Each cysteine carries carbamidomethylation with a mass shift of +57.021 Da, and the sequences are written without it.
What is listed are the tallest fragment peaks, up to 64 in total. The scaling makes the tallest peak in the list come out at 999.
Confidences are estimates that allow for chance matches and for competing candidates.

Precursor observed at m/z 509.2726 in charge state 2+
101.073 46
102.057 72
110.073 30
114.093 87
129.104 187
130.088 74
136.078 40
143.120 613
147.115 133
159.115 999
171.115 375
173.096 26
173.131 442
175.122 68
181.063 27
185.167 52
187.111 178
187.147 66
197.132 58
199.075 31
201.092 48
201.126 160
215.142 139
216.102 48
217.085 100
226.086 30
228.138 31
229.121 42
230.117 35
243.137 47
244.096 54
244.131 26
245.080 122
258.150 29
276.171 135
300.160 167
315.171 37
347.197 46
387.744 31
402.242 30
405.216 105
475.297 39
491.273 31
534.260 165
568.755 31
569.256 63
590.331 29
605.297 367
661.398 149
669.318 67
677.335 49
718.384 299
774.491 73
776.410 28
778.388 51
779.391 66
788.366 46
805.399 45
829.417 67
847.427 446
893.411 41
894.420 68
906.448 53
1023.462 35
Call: AVELAEETR [99%]
Modifications: none | Chemical formula: C42H72N12O17 | Theoretical neutral mass: 1016.5138 Da | Error: +16.5 ppm | Share of listed intensity explained: 39% | Bonds covered: 7 of 8 | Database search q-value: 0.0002 | Order not shown by the fragments: A1-V2
Annotation: immonium E at 102.057 | a2 at 143.120 | b2 at 171.115 | y1 at 175.122 | y2 at 276.171 | b3 at 300.160 | y3 at 405.216 | y4 at 534.260 | y5 at 605.297 | y6 at 718.384 | y7-18 at 829.417 | y7 at 847.427

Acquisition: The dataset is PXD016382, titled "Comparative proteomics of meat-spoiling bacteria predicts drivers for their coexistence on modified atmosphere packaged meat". Sample conditions: material: bacterial cells; medium: meat simulation medium; time: exponential growth phase. Protease used: trypsin. The spectra come from Q Exactive HF-X, and fragmentation was by HCD.